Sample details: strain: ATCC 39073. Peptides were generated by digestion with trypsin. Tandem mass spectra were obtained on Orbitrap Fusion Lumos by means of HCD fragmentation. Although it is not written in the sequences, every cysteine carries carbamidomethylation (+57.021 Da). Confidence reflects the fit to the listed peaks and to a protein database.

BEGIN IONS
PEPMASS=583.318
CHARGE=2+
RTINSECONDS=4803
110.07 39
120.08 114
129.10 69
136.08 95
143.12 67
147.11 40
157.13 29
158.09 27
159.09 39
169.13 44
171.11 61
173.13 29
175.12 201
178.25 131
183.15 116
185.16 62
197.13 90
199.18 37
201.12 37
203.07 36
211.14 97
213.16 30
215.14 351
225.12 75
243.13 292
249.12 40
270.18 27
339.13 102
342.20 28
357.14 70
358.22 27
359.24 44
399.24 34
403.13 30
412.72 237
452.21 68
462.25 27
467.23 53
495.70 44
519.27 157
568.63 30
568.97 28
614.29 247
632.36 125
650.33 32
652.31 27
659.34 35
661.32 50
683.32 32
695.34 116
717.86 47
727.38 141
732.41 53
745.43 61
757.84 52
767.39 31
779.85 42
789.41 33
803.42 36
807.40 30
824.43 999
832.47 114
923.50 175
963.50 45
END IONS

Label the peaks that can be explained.
175.12: y1 +R | 467.23: y3 +YE | 614.29: y4 +F | 727.38: y5 +L | 824.43: y6 +P | 412.72: y6^2 | 923.50: y7 +V | 462.25: y7^2 | 243.13: b2 +EI | 342.20: b3 +V | 158.09: y1-NH3 | 807.40: y6-NH3 | 225.12: b2-H2O | 215.14: a2 | 169.13: int. VP-CO | 183.15: int. PL-CO | 185.16: int. IV-CO | 197.13: int. VP | 211.14: int. PL | 213.16: int. IV | 358.22: int. PLF | 120.08: F immonium | 136.08: Y immonium

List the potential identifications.
EIVPLFYER
Confidence: 99%

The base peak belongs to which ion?
m/z 824.43 is due to y6, that is, the last 6 residues (PLFYER), charge 1+.

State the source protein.
Maltodextrin phosphorylase (Moth_1852, Q2RHD7), residues 665 to 673 (shared; other genes: 1).

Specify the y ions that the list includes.
y1, y3, y4, y5, y6 and y7.